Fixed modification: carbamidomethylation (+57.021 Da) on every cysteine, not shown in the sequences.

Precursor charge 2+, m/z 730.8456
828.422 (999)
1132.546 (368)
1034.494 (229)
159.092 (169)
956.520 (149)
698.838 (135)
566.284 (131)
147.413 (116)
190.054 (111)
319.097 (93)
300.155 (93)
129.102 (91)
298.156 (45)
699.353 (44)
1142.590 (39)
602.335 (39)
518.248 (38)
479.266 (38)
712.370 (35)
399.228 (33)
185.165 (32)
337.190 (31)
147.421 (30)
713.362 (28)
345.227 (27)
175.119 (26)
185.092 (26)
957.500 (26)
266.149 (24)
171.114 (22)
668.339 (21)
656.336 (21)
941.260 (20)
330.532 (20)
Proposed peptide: [+42.0106]-M[+15.9949]EWKPEQEGLR (almost certain, 99%)
Theoretical neutral mass: 1459.6766 Da
Precursor error: +0.1 ppm
Share of listed intensity explained: 54%
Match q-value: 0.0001
Order not fixed by the main ion series: P5-E6, Q7-E8, G9-L10
Ions assigned:
159.092,immonium W
171.114,int. GL
175.119,y1
190.054,b1
300.155,int. EGL
319.097,b2
345.227,y3
602.335,y5
713.362,y6-H2O
828.422,y7
956.520,y8
1142.590,y9

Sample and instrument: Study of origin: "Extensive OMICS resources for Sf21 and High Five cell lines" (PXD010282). The study's record names Spodoptera frugiperda and Trichoplusia ni. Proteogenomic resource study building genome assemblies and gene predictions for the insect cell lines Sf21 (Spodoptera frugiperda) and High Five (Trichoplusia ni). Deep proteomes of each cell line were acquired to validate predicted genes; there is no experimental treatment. Sample details: strain: High Five; material: cells; extract: tryptic peptides, high pH reversed-phase prefractionated; method: MaxQuant Andromeda peak list, HCD FTMS. Proteolysis: trypsin. These are deconvoluted peaks, so an ion of higher charge, the precursor included, can appear at its 1+ m/z.